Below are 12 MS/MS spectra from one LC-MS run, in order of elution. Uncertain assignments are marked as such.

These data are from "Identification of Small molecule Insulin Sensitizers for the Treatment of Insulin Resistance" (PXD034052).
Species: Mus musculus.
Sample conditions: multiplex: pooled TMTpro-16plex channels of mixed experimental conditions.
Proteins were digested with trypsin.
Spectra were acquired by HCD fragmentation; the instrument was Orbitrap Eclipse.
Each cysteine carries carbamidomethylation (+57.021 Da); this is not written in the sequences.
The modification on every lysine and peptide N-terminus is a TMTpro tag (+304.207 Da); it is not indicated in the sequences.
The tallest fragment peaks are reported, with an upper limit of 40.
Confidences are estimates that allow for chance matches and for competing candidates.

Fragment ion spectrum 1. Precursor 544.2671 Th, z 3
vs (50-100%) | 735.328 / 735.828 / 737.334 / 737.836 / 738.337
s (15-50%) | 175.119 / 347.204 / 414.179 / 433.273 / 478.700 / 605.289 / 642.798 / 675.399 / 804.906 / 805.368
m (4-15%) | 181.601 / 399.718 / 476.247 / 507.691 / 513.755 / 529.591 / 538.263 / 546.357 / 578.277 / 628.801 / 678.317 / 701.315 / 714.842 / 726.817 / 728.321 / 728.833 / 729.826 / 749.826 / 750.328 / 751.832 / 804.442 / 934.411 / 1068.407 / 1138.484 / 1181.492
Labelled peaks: y1 +R (175.119), y3 +AT (347.204), y4 +E (476.247), y5 +E (605.289), y7(2+) +AE[Cation:Na] (414.179), y8(2+) +E (478.700), b1 +Q (433.273), b2 +L (546.357), b3 +E (675.399), b4 +E (804.442), y9-NH3 (1068.407), y10-NH3 (1181.492), precursor-H2O(3+) (538.263)
Ranked matches: {"QLEEAEEEATR + a sodium ion in place of a proton (+21.982 Da) (site open)": "90%"}
Protein match: Myosin-10 (Myh10, Q61879) | Species: Mus musculus | Measured neutral mass: 1629.779 Da

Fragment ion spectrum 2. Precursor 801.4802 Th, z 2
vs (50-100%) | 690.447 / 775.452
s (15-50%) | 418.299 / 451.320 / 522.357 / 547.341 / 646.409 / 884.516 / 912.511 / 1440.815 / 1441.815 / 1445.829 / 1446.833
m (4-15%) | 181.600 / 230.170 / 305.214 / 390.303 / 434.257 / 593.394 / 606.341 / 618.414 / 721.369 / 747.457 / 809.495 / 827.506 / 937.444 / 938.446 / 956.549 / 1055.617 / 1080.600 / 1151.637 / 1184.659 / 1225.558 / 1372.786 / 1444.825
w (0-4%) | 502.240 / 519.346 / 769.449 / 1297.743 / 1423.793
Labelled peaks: y1 +K (451.320), y2 +A (522.357), y3 +A (593.394), y4 +P (690.447), y5 +H (827.506), y6 +E (956.549), y7 +V (1055.617), y8 +E (1184.659), b1 +L (418.299), b2 +E (547.341), b3 +V (646.409), b4 +E (775.452), b5 +H (912.511), b7 +PA (1080.600), b8 +A (1151.637), a1 (390.303), a2 (519.346), a3 (618.414), a4 (747.457), a5 (884.516), tag ion (305.214)
Ranked matches: {"LEVEHPAAK": "99%"}
Protein match: T-complex protein 1 subunit alpha (Tcp1, P11983) | Species: Mus musculus | Measured neutral mass: 1600.946 Da | Order not shown by the fragments: none

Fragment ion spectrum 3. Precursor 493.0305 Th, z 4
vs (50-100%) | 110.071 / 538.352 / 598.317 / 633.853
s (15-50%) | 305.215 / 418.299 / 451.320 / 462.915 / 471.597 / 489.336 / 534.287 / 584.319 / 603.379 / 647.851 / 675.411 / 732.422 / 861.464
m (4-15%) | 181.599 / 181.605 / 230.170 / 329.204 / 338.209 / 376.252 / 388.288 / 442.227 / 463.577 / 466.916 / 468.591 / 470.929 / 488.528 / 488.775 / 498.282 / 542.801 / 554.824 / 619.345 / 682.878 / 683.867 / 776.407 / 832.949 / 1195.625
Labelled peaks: none made
Ranked matches: no confident match
Measured neutral mass: 1968.093 Da

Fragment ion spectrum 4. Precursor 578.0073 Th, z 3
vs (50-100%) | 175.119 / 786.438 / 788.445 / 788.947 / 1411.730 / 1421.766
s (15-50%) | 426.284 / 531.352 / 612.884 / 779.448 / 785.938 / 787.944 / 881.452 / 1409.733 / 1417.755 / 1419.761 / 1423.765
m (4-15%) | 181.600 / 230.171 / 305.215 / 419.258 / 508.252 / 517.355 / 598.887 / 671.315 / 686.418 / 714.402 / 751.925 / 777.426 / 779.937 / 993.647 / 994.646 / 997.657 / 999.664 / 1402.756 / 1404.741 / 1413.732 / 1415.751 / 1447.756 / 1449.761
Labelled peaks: y1 +R (175.119), y4 +FAD (508.252), y5 +Y (671.315), y7 +PL (881.452), b1 +N (419.258), b2(2+) +K (426.284), b4(2+) +PL (531.352), b5(2+) +Y (612.884), b6(2+) +F (686.418), b8(2+) +AD (779.448), tag ion (305.215)
Ranked matches: {"NKPLYFADR": "99%"}
Protein match: Annexin A2 (Anxa2, P07356) | Species: Mus musculus | Measured neutral mass: 1731.000 Da | Order not shown by the fragments: P3-L4, A7-D8

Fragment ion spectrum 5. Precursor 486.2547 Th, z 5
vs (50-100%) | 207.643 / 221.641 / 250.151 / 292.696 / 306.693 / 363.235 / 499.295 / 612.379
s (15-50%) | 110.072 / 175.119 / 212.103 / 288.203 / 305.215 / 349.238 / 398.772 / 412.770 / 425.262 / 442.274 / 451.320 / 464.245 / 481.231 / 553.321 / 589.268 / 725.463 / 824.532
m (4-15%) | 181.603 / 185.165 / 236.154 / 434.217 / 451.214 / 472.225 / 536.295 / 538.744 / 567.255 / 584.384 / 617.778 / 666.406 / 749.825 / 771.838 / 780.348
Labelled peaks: y1 +R (175.119), y2 +I (288.203), y3 +H (425.262), y4 +Q (553.321), y5 +L (666.406), y7(2+) +QE[Cation:Ca] (481.231), y8(2+) +D (538.744), y9(2+) +T (589.268), b1 +H (442.274), b1(2+) (221.641), b2 +G (499.295), b2(2+) (250.151), b3 +L (612.379), b3(2+) (306.693), b4 +L (725.463), b4(2+) (363.235), b5 +V (824.532), b5(2+) (412.770), y4-NH3 (536.295), y7-H2O(2+) (472.225), a3 (584.384), int. PN (212.103), immonium H (110.072), tag ion (305.215)
Ranked matches: {"HGLLVPNNTTDQELQHIR + a calcium ion in place of two protons (+37.947 Da) (site open)": "90%"}
Protein match: Eukaryotic translation initiation factor 6 (Eif6, O55135) | Species: Mus musculus | Measured neutral mass: 2426.237 Da

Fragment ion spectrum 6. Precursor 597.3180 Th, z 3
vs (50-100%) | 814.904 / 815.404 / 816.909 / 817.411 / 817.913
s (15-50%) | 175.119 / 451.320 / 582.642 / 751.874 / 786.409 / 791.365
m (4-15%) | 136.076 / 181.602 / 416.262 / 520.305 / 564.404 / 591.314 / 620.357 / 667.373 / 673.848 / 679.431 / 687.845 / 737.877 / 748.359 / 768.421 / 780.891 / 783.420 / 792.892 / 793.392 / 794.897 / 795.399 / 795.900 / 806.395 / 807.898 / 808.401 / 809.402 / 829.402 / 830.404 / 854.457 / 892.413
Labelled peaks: y1 +R (175.119), y3 +QI (416.262), b2 +SQ (520.305), b3 +F (667.373), b4 +T (768.421), y7-NH3 (791.365), y8-NH3 (892.413), precursor-H2O(3+) (591.314)
Ranked matches: {"SQFTITPGSEQIR + a sodium ion in place of a proton (+21.982 Da) (site open)": "40%", "another sequence or form": "60%"}
Measured neutral mass: 1788.932 Da

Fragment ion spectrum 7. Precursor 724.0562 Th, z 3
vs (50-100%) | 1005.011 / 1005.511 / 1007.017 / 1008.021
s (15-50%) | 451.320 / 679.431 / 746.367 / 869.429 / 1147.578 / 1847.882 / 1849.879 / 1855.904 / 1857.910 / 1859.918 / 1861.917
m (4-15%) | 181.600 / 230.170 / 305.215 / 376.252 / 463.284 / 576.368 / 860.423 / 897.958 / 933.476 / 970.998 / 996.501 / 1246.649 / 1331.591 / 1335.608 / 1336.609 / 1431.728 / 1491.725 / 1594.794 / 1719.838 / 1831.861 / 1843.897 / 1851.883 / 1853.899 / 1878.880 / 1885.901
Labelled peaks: y1 +K (451.320), y3 +VE (679.431), y7 (1147.578), y8 +V (1246.649), y10 +NA (1431.728), y11 +Y (1594.794), y13(2+) +SL (897.958), b1 +A (376.252), b2 +S (463.284), b3 +L (576.368), b11 (1491.725), b13 +VE (1719.838), tag ion (305.215)
Ranked matches: {"ASLYNAVTTEDVEK plus a sodium ion in place of a proton (+21.982 Da), site not determined": "90%"}
Protein match: Phosphoserine aminotransferase (Psat1, Q99K85) | Species: Mus musculus | Measured neutral mass: 2169.147 Da

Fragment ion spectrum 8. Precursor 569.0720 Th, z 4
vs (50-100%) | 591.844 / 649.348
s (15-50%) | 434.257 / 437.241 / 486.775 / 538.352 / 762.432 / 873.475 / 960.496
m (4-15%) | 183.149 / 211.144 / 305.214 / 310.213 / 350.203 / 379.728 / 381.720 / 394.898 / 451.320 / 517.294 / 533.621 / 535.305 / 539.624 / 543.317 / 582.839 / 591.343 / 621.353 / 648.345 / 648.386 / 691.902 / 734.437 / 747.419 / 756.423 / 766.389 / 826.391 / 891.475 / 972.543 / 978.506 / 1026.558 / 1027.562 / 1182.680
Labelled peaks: y1 +K (451.320), y2 +S (538.352), y4(2+) +T[Dehydrated]H (379.728), y5 +D (873.475), y5(2+) (437.241), y6 +V (972.543), y6(2+) (486.775), y7(2+) +L (543.317), y8 +P (1182.680), y8(2+) (591.844), y8(3+) (394.898), y9(2+) +L (648.386), y10(2+) +S (691.902), y11(2+) +E (756.423), b1 +E (434.257), b2 +T (535.305), b3 +N (649.348), b4 +L (762.432), b5 +E (891.475), b6 +S (978.506), y8-H2O(2+) (582.839), y11-H2O(2+) (747.419), b2-H2O (517.294), b6-H2O (960.496), a3 (621.353), a4 (734.437), int. LP-CO (183.149), int. LP (211.144), int. PLV (310.213), tag ion (305.214)
Ranked matches: {"ETNLESLPLVDT[Dehydrated]HSK": "80%", "another sequence or form": "20%"}
Measured neutral mass: 2272.259 Da

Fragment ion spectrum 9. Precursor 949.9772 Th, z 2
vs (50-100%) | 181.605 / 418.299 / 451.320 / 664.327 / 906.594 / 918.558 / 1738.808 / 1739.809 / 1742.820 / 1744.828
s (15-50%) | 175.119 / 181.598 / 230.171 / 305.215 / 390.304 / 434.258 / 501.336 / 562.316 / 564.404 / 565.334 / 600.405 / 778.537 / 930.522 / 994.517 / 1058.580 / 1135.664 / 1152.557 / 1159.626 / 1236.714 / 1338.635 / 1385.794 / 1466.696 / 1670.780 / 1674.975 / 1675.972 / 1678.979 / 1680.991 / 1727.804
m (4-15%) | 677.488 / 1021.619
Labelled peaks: y1 +R (175.119), y5 (664.327), b1 +E (434.258), b2 +Q (562.316), tag ion (305.215)
Ranked matches: {"EQWGTLTDCVVMR": "65%", "another sequence or form": "35%"}
Measured neutral mass: 1897.940 Da

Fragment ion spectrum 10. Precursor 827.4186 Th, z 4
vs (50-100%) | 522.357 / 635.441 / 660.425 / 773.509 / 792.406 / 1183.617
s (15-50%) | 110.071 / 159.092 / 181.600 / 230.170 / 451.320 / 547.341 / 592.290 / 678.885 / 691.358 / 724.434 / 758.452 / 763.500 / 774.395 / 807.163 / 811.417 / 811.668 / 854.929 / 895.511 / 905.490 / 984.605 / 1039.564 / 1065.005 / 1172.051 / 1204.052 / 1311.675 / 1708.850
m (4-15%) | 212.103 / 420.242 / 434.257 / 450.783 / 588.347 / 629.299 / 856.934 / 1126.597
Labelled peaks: y1 +K (451.320), y2 +A (522.357), y3 +I (635.441), y4 +Q (763.500), y5(2+) +H (450.783), b1 +D (420.242), b3 +GD (592.290), b4 +V (691.358), b5 +T (792.406), b6 +I (905.490), b5-H2O (774.395), precursor-CH4SO(4+) (811.417), immonium H (110.071), precursor-CH4SO(4+) M+1 (811.668)
Ranked matches: {"DGDVTITNDGATILSMM[Oxidation]DVDHQIAK plus a sodium ion in place of a proton (+21.982 Da), site not determined": "20%", "DGDVTITNDGATILSM[Oxidation]MDVDHQIAK plus a sodium ion in place of a proton (+21.982 Da), site not determined": "20%", "another sequence or form": "60%"}
Measured neutral mass: 3305.645 Da

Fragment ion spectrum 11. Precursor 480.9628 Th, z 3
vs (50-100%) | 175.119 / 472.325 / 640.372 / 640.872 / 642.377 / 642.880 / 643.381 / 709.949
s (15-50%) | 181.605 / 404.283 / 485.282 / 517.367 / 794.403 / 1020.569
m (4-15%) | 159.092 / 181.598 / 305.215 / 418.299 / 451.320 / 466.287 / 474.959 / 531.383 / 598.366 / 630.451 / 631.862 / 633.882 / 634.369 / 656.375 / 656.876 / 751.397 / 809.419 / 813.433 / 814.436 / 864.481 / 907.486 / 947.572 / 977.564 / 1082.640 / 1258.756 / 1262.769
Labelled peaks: y1 +R (175.119), y4 +LLA (472.325), b1 +V (404.283), b2 +L (517.367), b3 +I (630.451), b7 (1082.640), y7-NH3 (794.403), y8-NH3 (907.486), y9-NH3 (1020.569), precursor-H2O(3+) (474.959), tag ion (305.215)
Ranked matches: {"VLITTDLLAR with a sodium ion in place of a proton (+21.982 Da) (unlocalised)": "90%"}
Measured neutral mass: 1439.867 Da

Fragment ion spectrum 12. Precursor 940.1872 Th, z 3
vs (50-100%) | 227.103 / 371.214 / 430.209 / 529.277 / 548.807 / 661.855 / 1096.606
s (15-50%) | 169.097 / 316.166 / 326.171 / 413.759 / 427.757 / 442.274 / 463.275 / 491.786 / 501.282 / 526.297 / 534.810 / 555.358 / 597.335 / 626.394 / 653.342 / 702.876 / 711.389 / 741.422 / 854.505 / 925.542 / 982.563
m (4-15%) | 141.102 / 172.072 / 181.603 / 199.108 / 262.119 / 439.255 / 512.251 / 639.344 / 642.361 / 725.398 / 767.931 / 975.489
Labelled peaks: y10 (975.489), b1 +H (442.274), b2 +I (555.358), b3 +A (626.394), b4 +D (741.422), b4(2+) (371.214), b5 +L (854.505), b5(2+) (427.757), b6 +A (925.542), b6(2+) (463.275), b7 +G (982.563), b7(2+) (491.786), b8 +N (1096.606), b8(2+) (548.807), b9(2+) +P (597.335), b10(2+) +E (661.855), b11(2+) +V (711.389), b12(2+) +I (767.931), b10-NH3(2+) (653.342), b11-NH3(2+) (702.876), int. PA-CO (141.102), int. PA (169.097), int. GN (172.072), int. PE-CO (199.108), int. PE (227.103), int. FN (262.119), int. PAF (316.166), int. PEV (326.171), int. PAFN (430.209), int. PEVI (439.255), int. PAFNV (529.277), int. PAFNVI (642.361)
Ranked matches: {"HIADLAGNPEVILPVPAFNVINGGS": "99%"}
Measured neutral mass: 2817.540 Da | Order not shown by the fragments: L13-V15, P16-S25